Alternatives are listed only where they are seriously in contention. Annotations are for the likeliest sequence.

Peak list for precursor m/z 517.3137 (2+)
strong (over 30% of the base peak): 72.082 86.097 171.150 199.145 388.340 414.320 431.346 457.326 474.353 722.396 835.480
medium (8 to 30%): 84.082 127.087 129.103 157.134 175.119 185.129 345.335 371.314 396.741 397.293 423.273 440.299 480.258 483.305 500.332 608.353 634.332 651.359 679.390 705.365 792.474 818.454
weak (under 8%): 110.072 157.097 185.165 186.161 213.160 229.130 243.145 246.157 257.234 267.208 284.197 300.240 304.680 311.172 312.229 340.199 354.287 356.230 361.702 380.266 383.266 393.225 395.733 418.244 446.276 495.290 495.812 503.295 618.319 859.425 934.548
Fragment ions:
175.119,y1
246.157,y2
393.225,y3
480.258,y4
651.359,y5
722.396,y6
361.702,y6^2
835.480,y7
418.244,y7^2
934.548,y8
199.145,b2
312.229,b3
383.266,b4
229.130,y2-NH3
634.332,y5-NH3
705.365,y6-NH3
818.454,y7-NH3
171.150,a2
157.134,internal-IA-CO
185.129,internal-IA
185.165,internal-VI-CO
213.160,internal-VI
243.145,internal-AK[Carbamyl]
284.197,internal-VIA
356.230,internal-IAK[Carbamyl]
72.082,imm V
86.097,imm L/I
Proposed peptides:
  VVIAK[Carbamyl]SFAR: 90%
Elemental formula: C47H80N14O12
Bonds covered: 8 of 8
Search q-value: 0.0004
Protein's organism: Candidatus Nitrospira
Order not fixed by the main ion series: none

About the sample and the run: The biological source of the sample is Candidatus Nitrospira inopinata. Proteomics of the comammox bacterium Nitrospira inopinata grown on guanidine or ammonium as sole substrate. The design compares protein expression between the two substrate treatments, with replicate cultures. Proteolysis: trypsin. Peptides were fragmented with HCD and the spectra were recorded on Q Exactive HF.